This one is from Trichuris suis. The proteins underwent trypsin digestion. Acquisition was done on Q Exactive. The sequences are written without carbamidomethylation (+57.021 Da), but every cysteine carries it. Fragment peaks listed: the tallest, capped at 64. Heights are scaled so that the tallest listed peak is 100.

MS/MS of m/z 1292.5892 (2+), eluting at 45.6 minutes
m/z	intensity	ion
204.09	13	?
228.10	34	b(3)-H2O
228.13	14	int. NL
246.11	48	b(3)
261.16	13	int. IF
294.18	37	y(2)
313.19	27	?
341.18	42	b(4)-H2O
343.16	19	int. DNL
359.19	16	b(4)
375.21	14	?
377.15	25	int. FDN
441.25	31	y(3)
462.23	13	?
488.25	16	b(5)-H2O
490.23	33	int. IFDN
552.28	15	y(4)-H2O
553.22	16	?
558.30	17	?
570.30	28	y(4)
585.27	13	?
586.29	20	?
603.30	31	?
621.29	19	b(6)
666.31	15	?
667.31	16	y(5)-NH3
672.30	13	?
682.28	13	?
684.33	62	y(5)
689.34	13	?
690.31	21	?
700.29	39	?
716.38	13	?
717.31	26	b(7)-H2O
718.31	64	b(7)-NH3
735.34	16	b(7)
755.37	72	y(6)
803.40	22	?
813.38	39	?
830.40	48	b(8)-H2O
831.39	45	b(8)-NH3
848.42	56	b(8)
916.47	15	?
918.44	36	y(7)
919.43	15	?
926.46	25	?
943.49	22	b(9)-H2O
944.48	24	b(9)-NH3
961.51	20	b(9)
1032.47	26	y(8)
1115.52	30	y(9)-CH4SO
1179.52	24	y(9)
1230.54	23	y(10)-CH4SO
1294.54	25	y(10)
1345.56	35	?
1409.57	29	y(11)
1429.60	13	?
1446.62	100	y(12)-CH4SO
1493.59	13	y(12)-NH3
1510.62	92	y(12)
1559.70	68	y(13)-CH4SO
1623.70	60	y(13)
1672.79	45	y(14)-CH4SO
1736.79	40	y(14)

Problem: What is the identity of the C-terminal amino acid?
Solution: K, that is, lysine.

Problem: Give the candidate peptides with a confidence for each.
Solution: SGTIFDNLLITDDM(+15.99)NYANEFFK
Estimated confidence: 0.90

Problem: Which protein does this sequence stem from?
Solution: Calreticulin (M513_04102, A0A085NG03), residues 327 to 348.

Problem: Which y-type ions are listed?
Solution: y2, y3, y4, y5, y6, y7, y8, y9, y10, y11, y12, y13 and y14.

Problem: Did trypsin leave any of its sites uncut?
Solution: No.

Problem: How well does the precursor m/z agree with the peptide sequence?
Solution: theoretical_mz=1292.5992; error=-7.8 ppm.